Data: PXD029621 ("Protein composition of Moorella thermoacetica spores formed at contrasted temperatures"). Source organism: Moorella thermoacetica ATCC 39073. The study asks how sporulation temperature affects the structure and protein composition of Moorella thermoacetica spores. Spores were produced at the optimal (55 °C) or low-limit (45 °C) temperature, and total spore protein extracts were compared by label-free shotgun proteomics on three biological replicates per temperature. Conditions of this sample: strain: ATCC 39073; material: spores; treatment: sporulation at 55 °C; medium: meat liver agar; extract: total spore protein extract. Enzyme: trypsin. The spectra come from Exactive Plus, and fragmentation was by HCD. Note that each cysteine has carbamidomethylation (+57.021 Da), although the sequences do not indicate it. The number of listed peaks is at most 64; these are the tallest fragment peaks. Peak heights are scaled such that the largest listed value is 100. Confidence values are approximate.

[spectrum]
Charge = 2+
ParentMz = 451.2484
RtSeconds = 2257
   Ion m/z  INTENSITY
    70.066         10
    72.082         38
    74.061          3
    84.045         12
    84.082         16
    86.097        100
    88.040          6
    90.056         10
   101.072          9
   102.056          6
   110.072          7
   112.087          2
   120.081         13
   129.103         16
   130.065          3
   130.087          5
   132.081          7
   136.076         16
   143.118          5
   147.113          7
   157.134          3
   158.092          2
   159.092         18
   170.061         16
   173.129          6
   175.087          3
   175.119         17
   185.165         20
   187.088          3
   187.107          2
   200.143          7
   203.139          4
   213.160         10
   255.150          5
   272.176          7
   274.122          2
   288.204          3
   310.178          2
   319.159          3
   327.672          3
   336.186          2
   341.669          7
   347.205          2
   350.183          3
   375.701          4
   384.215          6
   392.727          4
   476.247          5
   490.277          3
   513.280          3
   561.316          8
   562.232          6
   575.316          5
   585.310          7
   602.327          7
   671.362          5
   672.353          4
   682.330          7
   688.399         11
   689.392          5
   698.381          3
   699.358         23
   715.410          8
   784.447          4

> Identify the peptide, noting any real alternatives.
WIRENLA
Posterior probability: 99%

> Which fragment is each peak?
[(84.045, "imm. E-18"), (86.097, "imm. L/I"), (90.056, "y1"), (102.056, "imm. E"), (112.087, "imm. R-17"), (159.092, "imm. W"), (203.139, "y2"), (272.176, "a2"), (341.669, "b5-17^2"), (350.183, "b5^2"), (513.280, "IREN internal"), (585.310, "b4"), (602.327, "y5"), (671.362, "a5"), (682.330, "b5-17"), (698.381, "y6-17"), (699.358, "b5"), (715.410, "y6")]

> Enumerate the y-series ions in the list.
y1, y2, y5 and y6.

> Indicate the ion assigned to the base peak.
The peak at m/z 86.097 belongs to imm. L/I, i.e. the immonium ion of leucine or isoleucine.